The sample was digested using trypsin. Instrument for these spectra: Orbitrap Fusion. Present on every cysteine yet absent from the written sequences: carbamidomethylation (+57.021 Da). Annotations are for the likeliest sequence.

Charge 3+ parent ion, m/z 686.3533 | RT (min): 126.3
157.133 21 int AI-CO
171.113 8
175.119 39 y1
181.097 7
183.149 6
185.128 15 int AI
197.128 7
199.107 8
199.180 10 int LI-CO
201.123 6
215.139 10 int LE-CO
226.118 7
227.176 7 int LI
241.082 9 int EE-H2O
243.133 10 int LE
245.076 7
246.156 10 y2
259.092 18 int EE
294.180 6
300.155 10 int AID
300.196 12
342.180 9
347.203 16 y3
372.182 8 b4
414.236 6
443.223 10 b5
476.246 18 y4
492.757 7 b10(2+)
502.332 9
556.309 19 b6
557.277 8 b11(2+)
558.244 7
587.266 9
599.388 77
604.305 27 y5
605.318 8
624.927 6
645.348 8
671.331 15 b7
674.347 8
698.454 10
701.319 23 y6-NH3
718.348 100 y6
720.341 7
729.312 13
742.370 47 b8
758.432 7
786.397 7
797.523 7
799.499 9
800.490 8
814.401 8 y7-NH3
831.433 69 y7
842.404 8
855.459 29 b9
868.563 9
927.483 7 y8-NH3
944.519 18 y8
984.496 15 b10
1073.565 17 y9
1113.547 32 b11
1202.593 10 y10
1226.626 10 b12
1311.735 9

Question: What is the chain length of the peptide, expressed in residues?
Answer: It contains 19 residues.

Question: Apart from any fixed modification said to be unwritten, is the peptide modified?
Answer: No.

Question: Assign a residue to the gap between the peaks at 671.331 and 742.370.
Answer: Gap: 71.039 | Match: alanine (A) | Residue mass: 71.037

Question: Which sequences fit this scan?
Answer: AGDKAIDALEELINQETAR (confident)

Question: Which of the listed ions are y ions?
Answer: y1, y2, y3, y4, y5, y6, y7, y8, y9 and y10.

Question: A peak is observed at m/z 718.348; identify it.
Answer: Identity of m/z 718.348: y6 - the last 6 residues (NQETAR), charge 1+.

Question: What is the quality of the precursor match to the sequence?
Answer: Theoretical m/z 686.3552; mass error -2.7 ppm.